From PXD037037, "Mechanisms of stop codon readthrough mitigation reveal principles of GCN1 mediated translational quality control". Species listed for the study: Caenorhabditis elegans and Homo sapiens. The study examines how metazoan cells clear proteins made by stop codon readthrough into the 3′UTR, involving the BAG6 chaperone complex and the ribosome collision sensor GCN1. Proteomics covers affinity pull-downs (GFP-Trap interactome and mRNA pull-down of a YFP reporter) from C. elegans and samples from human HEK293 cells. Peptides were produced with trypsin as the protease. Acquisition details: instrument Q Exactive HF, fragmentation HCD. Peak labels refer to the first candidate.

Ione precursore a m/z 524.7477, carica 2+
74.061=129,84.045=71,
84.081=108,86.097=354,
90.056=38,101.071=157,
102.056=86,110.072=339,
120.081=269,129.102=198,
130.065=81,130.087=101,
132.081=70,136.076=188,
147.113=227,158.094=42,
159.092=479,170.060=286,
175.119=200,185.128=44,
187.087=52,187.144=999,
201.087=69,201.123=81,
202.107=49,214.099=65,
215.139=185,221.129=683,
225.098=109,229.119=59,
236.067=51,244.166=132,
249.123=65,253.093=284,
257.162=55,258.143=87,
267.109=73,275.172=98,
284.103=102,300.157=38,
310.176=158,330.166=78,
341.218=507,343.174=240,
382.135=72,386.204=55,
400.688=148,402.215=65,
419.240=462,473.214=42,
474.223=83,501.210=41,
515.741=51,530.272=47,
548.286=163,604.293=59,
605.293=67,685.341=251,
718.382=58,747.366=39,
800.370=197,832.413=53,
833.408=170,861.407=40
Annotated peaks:
  175.119 y1
  419.240 y3
  548.286 y4
  685.341 y5
  343.174 y5(2+)
  800.370 y6
  400.688 y6(2+)
  474.223 y7(2+)
  249.123 b2
  501.210 b4
  158.094 y1-NH3
  402.215 y3-NH3
  530.272 y4-H2O
  74.061 a1
  221.129 a2
  473.214 a4
  515.741 p-H2O(2+)
  382.135 internal DHE
  84.045 imm E-H2O
  102.056 imm E
  110.072 imm H
  120.081 imm F
Possible identities:
* TFDHEPFR, 99%
Modified residues: none
Elemental formula: C48H65N13O14
Bond coverage: 6 of 7
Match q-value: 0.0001
Protein: MARVEL domain-containing protein (CELE_F17H10.2, Q19531)
Residues: 48-55
Taxon: Caenorhabditis elegans
Residues the ladder does not order: P6-F7